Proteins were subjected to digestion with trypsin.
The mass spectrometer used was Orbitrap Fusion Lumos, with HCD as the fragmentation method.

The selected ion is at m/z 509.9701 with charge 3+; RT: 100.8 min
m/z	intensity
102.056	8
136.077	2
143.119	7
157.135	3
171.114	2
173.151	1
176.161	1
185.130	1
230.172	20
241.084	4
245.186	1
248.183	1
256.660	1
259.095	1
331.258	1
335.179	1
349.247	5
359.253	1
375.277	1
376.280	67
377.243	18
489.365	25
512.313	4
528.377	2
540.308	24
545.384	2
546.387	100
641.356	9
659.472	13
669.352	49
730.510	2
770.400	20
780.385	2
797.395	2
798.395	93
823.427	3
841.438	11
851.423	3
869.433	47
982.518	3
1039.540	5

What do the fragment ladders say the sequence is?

With m/z 509.9701 and charge 3+, the precursor has a neutral mass of 1526.888 Da.

The y-ion series, read from the C-terminus, with a start of 19.018 (water plus a proton):
y1 376.280: +357.262 = K(+229.16)
y2 489.365: +113.085 = L/I
y3 546.387: +57.022 = G
y4 659.472: +113.085 = L/I
y5 730.510: +71.038 = A
The whole peptide (MH+) lies 797.39 above the last y ion, matching unidentified residues

b series, N-terminal end first, starting from the mass of a proton (1.007):
b1 377.243: +376.236 = F with the terminal +229.16
b2 540.308: +163.065 = Y
b3 669.352: +129.044 = E
b4 798.395: +129.043 = E
b5 869.433: +71.038 = A
b6 982.518: +113.085 = L/I
b7 1039.540: +57.022 = G
How far from the last b ion to MH+ minus water? 470.35 = a gap (could be K(+229.16) + L/I, in either order)

Record: peptide [TMT6plex]-FYEEALGLK[TMT6plex], matched; mass 1526.875 Da, calculated. Caveat: nothing in these steps tells L from I.

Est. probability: 0.99
Peak labels: {"376.280": "y_1 +K[TMT6plex]", "489.365": "y_2 +L", "245.186": "y_2++", "546.387": "y_3 +G", "659.472": "y_4 +L", "730.510": "y_5 +A", "377.243": "b_1 +[TMT6plex]-F", "540.308": "b_2 +Y", "669.352": "b_3 +E", "798.395": "b_4 +E", "869.433": "b_5 +A", "982.518": "b_6 +L", "1039.540": "b_7 +G", "359.253": "y_1-NH3", "528.377": "y_3-H2O", "780.385": "b_4-H2O", "851.423": "b_5-H2O", "349.247": "a_1", "512.313": "a_2", "641.356": "a_3", "770.400": "a_4", "841.438": "a_5", "143.119": "int. LG-CO", "157.135": "int. AL-CO", "171.114": "int. LG", "185.130": "int. AL", "241.084": "int. EE-H2O", "259.095": "int. EE", "102.056": "immonium E", "136.077": "immonium Y", "230.172": "whole tag"}